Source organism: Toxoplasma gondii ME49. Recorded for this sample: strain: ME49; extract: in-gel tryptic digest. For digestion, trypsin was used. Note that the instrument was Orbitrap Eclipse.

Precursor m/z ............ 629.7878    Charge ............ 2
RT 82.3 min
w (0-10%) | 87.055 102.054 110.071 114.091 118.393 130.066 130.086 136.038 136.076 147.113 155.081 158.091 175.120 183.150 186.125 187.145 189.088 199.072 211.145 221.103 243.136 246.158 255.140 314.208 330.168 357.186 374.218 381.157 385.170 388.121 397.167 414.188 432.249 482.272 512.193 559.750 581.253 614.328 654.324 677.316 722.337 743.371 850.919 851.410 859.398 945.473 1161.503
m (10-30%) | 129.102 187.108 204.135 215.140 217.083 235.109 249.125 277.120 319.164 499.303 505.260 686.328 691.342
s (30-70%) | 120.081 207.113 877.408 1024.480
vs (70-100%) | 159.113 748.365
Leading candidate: SFFEGWMQAR [99%]
Modified residues: none
Formula: C58H79N15O15S
Explained intensity: 47%
Bond coverage: 8 of 9
Species: Toxoplasma gondii
Measured neutral mass: 1257.561 Da
Order not shown by the fragments: S1-F2
Peaks accounted for: y6 = 748.365; a2 = 207.113; y8 = 1024.480; y7 = 877.408; F immonium = 120.081; b2 = 235.109; y4 = 505.260; y5 = 691.342; internal-FE-CO = 249.125; internal-FE = 277.120; y1 = 175.120; y3 = 374.218; y7-H2O = 859.398; y2 = 246.158; y1-NH3 = 158.091